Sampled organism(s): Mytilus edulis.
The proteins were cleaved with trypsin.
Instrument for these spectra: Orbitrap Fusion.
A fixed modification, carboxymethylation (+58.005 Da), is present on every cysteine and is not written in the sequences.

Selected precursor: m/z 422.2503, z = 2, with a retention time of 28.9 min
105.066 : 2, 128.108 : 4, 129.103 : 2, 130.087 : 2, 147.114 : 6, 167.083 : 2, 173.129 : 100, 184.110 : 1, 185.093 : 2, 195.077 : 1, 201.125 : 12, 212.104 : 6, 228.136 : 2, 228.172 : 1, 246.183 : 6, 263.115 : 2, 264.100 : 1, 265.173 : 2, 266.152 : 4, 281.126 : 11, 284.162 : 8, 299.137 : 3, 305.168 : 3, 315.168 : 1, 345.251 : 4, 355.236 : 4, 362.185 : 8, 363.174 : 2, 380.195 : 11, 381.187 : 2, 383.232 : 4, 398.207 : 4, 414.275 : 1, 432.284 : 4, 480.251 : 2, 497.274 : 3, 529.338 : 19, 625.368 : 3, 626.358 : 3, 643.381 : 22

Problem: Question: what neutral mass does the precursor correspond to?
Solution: Multiplying (m/z − 1.00728) by 2 gives a neutral mass of 842.486 Da.

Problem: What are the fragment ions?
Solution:
129.103  y1-H2O
130.087  y1-NH3
147.114  y1
167.083  int. PS-H2O
173.129  a2
184.110  int. NP-CO
185.093  int. PS
201.125  b2
212.104  int. NP
228.136  int. IN
228.172  y2-H2O
246.183  y2
265.173  y5++
266.152  int. PSV-H2O
281.126  int. NPS-H2O
284.162  int. PSV
299.137  int. NPS
315.168  b3
345.251  y3
383.232  int. PSVV
398.207  int. NPSV
414.275  y4-H2O
432.284  y4
529.338  y5
625.368  y6-H2O
626.358  y6-NH3
643.381  y6

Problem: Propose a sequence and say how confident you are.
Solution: SINPSVVK
Confidence: high

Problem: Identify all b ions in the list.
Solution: b2 and b3.

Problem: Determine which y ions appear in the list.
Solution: y1, y2, y3, y4, y5 and y6.

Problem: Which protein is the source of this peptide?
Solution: MUR3 (MEDL_36283, A0A8S3SX75), residues 492 to 499; it is shared, with other genes numbering 1.